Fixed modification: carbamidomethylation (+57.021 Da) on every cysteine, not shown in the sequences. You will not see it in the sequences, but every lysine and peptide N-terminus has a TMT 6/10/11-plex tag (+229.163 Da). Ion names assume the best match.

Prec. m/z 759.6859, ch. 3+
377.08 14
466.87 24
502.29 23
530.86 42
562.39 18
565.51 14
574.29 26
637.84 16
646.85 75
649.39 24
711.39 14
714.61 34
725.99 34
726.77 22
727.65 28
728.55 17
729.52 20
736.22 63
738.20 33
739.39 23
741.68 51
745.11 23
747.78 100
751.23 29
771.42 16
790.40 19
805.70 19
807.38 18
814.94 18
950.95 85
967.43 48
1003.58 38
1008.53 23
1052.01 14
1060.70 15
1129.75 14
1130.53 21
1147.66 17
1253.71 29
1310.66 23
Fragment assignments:
377.08,y(3)+ +DSR
562.39,y(5)+ +NA
649.39,y(6)+ +S
807.38,y(8)+ +AS
967.43,y(9)+ +C
1130.53,y(10)+ +Y
637.84,y(12)++ +GS
466.87,b(8)++
1003.58,b(9)+ +A
502.29,b(9)++
1060.70,b(10)+ +G
530.86,b(10)++
1147.66,b(11)+ +S
574.29,b(11)++
1310.66,b(12)+ +Y
771.42,b(14)++ +CA
814.94,b(15)++ +S
950.95,b(18)++ +SNA
1008.53,b(19)++ +D
1052.01,b(20)++ +S
790.40,y(8)-NH3+
646.85,b(12)-H2O++
565.51,b(11)-H2O++ or y(10)++
736.22,y(7)+ or b(13)++
What it could be:
#1 AYSPLGGGAGSYCASSNADSR, probability 99%
Bond coverage: 12 of 20; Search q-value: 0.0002; Protein's organism: Mus musculus

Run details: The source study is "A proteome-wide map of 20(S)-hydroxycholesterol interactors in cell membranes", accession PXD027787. The sample was prepared from Mus musculus. Sample conditions: strain: NIH3T3; material: cell lysate; extract: biotinylated 20(S)-hydroxycholesterol probe pulldown; method: TMT6plex labelling, real-time search. Digestion: trypsin. Tandem mass spectra were obtained by CID. Fragment m/z values are accurate only to about 0.5.